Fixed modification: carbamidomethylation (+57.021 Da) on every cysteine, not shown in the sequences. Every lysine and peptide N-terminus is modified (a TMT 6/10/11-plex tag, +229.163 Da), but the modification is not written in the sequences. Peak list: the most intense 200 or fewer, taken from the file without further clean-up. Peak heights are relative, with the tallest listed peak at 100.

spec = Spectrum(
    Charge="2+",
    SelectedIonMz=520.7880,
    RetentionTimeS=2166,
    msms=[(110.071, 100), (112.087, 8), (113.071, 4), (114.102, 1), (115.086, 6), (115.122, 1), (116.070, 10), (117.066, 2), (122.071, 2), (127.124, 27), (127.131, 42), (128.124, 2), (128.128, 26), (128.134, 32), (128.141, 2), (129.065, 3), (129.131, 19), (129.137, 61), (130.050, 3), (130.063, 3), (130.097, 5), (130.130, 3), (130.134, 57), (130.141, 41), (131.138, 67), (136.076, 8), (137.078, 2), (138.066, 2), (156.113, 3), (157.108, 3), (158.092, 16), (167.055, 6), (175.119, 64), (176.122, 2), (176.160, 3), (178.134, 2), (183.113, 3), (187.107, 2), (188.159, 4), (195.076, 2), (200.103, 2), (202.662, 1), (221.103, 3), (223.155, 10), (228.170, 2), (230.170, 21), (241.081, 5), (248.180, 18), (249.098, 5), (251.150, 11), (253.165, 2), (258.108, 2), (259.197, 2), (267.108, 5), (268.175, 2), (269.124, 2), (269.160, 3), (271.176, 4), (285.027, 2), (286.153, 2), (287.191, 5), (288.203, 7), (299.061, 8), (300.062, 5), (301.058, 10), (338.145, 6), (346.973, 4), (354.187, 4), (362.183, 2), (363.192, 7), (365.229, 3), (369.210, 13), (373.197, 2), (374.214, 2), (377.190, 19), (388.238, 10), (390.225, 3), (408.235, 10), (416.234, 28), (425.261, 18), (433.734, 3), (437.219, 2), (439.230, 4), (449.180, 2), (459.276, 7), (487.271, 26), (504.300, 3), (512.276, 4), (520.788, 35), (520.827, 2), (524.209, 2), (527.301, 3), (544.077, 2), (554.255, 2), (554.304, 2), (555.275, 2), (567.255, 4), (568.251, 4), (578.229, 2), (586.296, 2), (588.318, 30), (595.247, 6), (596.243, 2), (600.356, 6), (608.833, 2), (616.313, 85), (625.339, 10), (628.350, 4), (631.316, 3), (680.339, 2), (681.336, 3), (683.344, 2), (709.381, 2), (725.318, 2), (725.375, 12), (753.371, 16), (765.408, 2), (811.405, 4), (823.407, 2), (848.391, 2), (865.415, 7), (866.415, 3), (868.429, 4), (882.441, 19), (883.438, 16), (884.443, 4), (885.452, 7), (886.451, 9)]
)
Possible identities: {"GEAEHLR": 0.99}
Mods: only the fixed ones; Calculated mass: 1039.5613 Da; Error: +0.1 ppm; Share of listed intensity explained: 74%; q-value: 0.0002; Organism: Homo sapiens; Order taken from the database: none
Labelled peaks: 110.07 is imm(H), 616.31 is b4, 131.14 is reporter, 175.12 is y1, 129.14 is reporter, 130.13 is reporter, 127.13 is reporter, 130.14 is reporter, 520.79 is parent^2, 128.13 is reporter, 588.32 is a4, 416.23 is b2, 127.12 is reporter, 487.27 is b3, 128.13 is reporter, 230.17 is intact tag, 129.13 is reporter, 377.19 is b5^2, 425.26 is y3, 753.37 is b5, 158.09 is y1-17, 725.38 is a5, 251.15 is int. HL, 223.16 is int. HL-28, 388.24 is a2, 625.34 is y5, 408.24 is y3-17, 112.09 is imm(R-17), 459.28 is a3, 288.20 is y2, 338.15 is int. AEH, 249.10 is int. EH-18, 287.19 is b1, 267.11 is int. EH, 271.18 is y2-17, 512.28 is parent-17^2, 157.11 is y1-18, 130.13 is reporter, 433.73 is b6^2, 176.12 is y1 iso1, 128.14 is reporter, 128.12 is reporter, 554.30 is y4, 259.20 is a1

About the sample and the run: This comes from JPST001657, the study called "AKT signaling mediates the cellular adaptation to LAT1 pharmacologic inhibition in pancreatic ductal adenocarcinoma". Source species: Homo sapiens. Experimental condition: strain: MIA PaCa-2; material: cells. The peptides come from proteins digested with trypsin. Measured on Q Exactive.